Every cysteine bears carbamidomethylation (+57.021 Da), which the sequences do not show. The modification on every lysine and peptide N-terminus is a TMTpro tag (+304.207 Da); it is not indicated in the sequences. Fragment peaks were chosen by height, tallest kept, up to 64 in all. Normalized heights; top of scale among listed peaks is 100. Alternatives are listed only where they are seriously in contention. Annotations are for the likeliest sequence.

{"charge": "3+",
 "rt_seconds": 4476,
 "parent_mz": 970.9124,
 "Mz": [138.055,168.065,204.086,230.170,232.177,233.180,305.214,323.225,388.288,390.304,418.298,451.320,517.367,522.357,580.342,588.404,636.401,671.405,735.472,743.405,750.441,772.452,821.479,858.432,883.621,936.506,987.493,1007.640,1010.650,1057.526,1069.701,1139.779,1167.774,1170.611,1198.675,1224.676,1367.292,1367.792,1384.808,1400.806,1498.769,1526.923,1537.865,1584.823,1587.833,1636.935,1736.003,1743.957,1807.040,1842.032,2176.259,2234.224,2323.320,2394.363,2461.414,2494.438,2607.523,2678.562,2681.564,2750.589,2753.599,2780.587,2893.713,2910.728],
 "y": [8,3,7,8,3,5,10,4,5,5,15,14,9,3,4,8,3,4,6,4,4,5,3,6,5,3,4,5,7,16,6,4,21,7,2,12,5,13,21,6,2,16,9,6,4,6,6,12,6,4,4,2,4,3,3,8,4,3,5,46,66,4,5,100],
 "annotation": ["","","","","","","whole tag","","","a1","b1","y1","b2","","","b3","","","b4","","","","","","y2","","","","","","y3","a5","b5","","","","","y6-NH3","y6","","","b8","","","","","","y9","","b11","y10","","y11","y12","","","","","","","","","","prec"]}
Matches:
1) IVAFKPFDGEEWKK: secure
Modified residues: only the fixed ones; Molecular formula: C114[13C]28H220N22[15N]8O33; Calculated mass: 2909.7161 Da; Precursor mass error: -0.3 ppm; Matched intensity: 46%; Backbone bonds with an ion: 9 of 13; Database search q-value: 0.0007; From protein: Contactin-1 (Cntn1, Q63198); Taxon: Rattus norvegicus; Measured neutral mass: 2909.715 Da; Cleavage: one end was not made by the enzyme; Order taken from the database: P6-D8, G9-E11

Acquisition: Sample source (organism): Rattus norvegicus. Experimental condition: material: hippocampus; time: aged (70 weeks old at start); tmt mix: ethanol gavage and water gavage rats; fraction: 20. The digest was prepared with trypsin. MS/MS acquired on Q Exactive HF.